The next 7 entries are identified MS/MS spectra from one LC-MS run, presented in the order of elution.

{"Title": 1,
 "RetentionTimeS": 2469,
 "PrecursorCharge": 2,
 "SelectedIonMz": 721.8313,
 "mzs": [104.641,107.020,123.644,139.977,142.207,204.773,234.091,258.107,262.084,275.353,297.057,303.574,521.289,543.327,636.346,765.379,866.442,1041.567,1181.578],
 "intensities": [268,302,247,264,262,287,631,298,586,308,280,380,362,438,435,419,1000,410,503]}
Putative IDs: {"SC(+71.04)TDVTEYAVQR": "90%"}
Cleavages seen: 4 of 11; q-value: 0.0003
Peak assignments: 636.346 [y5], 765.379 [y6], 866.442 [y7], 1181.578 [y10], 262.084 [b2], 234.091 [a2]

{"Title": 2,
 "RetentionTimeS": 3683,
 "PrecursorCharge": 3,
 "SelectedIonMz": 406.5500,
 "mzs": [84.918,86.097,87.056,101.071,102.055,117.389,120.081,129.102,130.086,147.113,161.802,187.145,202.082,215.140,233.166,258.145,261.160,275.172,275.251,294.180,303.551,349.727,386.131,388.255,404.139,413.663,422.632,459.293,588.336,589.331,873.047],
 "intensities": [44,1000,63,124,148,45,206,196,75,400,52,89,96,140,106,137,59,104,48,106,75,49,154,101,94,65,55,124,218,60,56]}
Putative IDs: {"NSDSILEAIQK": "99%"}
Cleavages seen: 7 of 10; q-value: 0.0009
Peak assignments: 147.113 [y1], 275.172 [y2], 388.255 [y3], 459.293 [y4], 588.336 [y5], 202.082 [b2], 404.139 [b4], 129.102 [y1-18], 130.086 [y1-17], 258.145 [y2-17], 386.131 [b4-18], 87.056 [a1], 86.097 [Imm-L/I], 101.071 [Imm-Q], 102.055 [Imm-E]

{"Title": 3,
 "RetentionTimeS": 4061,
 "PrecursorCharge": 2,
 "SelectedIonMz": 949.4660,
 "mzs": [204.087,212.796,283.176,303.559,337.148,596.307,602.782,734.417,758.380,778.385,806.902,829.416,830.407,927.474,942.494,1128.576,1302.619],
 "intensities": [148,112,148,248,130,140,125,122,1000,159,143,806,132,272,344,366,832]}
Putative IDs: {"VGEGPGVC(+71.04)WLAPEQTAGR": "90%"}
Cleavages seen: 7 of 17; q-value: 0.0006
Peak assignments: 758.380 [y7], 829.416 [y8], 942.494 [y9], 1128.576 [y10], 1302.619 [y11], 778.385 [y14^2+], 806.902 [y15^2+], 596.307 [b7]

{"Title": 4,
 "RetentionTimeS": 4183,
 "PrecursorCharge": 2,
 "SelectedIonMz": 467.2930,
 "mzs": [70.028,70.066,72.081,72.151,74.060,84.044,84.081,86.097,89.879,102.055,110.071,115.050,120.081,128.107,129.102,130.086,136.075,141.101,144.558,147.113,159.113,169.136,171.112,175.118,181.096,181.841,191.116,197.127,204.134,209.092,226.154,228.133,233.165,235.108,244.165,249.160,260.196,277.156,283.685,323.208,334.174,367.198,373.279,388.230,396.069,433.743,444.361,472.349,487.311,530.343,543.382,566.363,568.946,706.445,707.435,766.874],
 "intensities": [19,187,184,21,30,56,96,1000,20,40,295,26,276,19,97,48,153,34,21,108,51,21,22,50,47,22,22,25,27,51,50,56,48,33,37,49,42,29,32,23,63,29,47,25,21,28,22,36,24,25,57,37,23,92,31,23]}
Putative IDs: {"GGIYAVLLK": "99%"}
Cleavages seen: 7 of 8; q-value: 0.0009
Peak assignments: 147.113 [y1], 260.196 [y2], 373.279 [y3], 472.349 [y4], 543.382 [y5], 706.445 [y6], 115.050 [b2], 228.133 [b3], 129.102 [y1-18], 130.086 [y1-17], 171.112 [int GI], 235.108 [int YA], 249.160 [int IY-28], 277.156 [int IY], 334.174 [int GIY], 72.081 [Imm-V], 84.081 [Imm-K-17], 86.097 [Imm-L/I], 136.075 [Imm-Y]

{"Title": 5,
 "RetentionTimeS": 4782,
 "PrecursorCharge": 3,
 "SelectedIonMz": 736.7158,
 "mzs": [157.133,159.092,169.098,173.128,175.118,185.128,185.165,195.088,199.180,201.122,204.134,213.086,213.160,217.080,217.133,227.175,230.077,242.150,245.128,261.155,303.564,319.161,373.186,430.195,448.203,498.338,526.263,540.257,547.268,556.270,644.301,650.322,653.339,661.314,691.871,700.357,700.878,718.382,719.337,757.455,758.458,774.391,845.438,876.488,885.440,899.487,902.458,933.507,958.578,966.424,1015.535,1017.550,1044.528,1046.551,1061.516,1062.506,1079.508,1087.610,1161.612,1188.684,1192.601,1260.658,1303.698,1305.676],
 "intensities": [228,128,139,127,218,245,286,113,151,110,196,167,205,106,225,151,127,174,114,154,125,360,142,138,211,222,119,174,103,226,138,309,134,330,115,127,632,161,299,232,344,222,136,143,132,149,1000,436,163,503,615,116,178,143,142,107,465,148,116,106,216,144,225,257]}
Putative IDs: {"ALYPSSVGQPFQGPYLEINK": "90%"}
Cleavages seen: 6 of 19; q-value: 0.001
Peak assignments: 261.155 [y2], 876.488 [y7], 933.507 [y8], 1305.676 [y11], 653.339 [y11^2+], 185.128 [b2], 718.382 [b7], 1044.528 [y9-17], 700.357 [b7-18], 885.440 [b9-18], 157.133 [a2]

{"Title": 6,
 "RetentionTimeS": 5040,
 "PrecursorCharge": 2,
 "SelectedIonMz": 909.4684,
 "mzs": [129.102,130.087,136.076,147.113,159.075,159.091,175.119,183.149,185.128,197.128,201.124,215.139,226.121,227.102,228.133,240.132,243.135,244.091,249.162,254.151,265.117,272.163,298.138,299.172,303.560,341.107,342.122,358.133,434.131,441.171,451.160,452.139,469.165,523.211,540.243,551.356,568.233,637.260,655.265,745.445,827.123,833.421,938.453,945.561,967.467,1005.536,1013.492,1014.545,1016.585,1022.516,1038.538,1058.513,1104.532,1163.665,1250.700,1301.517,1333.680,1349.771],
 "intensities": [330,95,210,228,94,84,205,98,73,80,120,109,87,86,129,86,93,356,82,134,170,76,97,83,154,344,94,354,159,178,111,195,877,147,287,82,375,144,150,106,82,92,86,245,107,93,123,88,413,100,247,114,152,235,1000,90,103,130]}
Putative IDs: {"(-17.03)-QNDQVSFASLVEELKK": "99%"}
Cleavages seen: 8 of 15; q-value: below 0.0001
Peak assignments: 147.113 [y1], 745.445 [y6], 945.561 [y8], 1016.585 [y9], 1163.665 [y10], 1250.700 [y11], 1349.771 [y12], 341.107 [b3], 469.165 [b4], 568.233 [b5], 655.265 [b6], 129.102 [y1-18], 130.087 [y1-17], 451.160 [b4-18], 452.139 [b4-17], 637.260 [b6-18], 441.171 [a4], 540.243 [a5], 159.075 [int AS], 201.124 [int SL], 215.139 [int EL-28], 228.133 [int QV], 243.135 [int EL], 244.091 [int DQ], 358.133 [int NDQ]

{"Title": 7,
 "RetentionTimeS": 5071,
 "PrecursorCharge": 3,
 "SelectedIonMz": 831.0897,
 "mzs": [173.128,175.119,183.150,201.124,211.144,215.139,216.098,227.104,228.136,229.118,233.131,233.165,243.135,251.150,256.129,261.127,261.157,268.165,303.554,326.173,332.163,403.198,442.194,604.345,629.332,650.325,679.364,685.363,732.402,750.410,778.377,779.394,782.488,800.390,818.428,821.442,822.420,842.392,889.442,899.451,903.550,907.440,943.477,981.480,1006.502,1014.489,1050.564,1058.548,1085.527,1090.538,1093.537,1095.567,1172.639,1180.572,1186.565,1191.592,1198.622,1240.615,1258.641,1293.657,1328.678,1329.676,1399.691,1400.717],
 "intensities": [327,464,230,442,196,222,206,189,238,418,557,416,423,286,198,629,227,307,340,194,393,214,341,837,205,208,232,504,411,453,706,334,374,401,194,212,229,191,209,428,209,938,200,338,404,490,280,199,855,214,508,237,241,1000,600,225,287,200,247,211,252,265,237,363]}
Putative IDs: {"LEVGMVGVNEGLISSVEC(+71.04)PFGGVK": "90%"}
Cleavages seen: 11 of 23; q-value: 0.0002
Peak assignments: 604.345 [y6], 778.377 [y7], 907.440 [y8], 1006.502 [y9], 1093.537 [y10], 1180.572 [y11], 1293.657 [y12], 243.135 [b2], 629.332 [b6], 899.451 [b9], 1085.527 [b11], 1198.622 [b12], 215.139 [a2]

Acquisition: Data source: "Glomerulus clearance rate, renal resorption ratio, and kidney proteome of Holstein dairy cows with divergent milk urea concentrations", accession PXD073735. Origin (species): Bos taurus. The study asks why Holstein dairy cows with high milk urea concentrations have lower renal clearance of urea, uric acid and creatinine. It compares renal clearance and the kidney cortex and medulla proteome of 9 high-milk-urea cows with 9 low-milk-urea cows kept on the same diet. The proteins were cleaved with trypsin. What were the spectra measured on? Q Exactive HF.